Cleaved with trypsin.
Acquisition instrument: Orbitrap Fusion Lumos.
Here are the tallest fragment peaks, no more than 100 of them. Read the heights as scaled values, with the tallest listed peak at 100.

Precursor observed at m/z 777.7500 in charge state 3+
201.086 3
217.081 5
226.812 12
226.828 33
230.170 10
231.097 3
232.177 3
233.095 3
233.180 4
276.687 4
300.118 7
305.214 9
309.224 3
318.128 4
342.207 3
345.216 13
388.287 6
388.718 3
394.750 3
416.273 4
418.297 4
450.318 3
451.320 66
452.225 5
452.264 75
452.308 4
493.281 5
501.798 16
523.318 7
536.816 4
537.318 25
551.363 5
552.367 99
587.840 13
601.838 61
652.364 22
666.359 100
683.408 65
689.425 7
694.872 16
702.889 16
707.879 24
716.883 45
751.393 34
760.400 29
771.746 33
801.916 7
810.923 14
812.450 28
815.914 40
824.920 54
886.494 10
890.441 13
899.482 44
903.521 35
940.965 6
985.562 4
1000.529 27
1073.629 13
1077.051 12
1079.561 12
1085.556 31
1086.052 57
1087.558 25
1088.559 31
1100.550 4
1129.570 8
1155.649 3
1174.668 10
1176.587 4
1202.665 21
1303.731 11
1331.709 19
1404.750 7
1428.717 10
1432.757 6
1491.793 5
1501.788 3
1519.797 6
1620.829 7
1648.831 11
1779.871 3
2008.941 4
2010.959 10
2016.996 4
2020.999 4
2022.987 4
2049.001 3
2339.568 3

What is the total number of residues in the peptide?
Peptide length = 15 residues.

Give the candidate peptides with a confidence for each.
1. [TMTpro]-IRDVDVAEETSEMTK[TMTpro], 99%

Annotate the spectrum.
  666.359 b9²⁺
  552.367 y2
  452.264 b5²⁺
  451.320 y1
  683.408 y3
  601.838 b8²⁺
  824.920 b12²⁺
  716.883 b10²⁺
  899.482 y5
  815.914 b12-H2O²⁺
  903.521 b5
  751.393 b11-H2O²⁺
  771.746 parent-H2O³⁺
  760.400 b11²⁺
  812.450 y4
  1000.529 y6
  537.318 b7²⁺
  707.879 b10-H2O²⁺
  1202.665 b8
  1331.709 b9
  501.798 b6²⁺
  1073.629 b7
  890.441 b13²⁺
  345.216 b3²⁺
  1648.831 b12
  1428.717 y10
  886.494 b5-NH3
  1174.668 a8
  305.214 cleaved tag
  1129.570 y7
  300.118 int. ETS-H2O
  689.425 b3
  1620.829 a12
  1432.757 b10
  1519.797 b11
  940.965 b14²⁺
  217.081 int. SE
  1491.793 a11
  493.281 b6-NH3²⁺
  276.687 y2²⁺
  985.562 b6-NH3
  318.128 int. ETS
  418.297 b1
  1501.788 b11-H2O
  233.095 int. MT
  1779.871 b13
  342.207 y3²⁺
  231.097 int. ET
  201.086 int. AE
  394.750 b4²⁺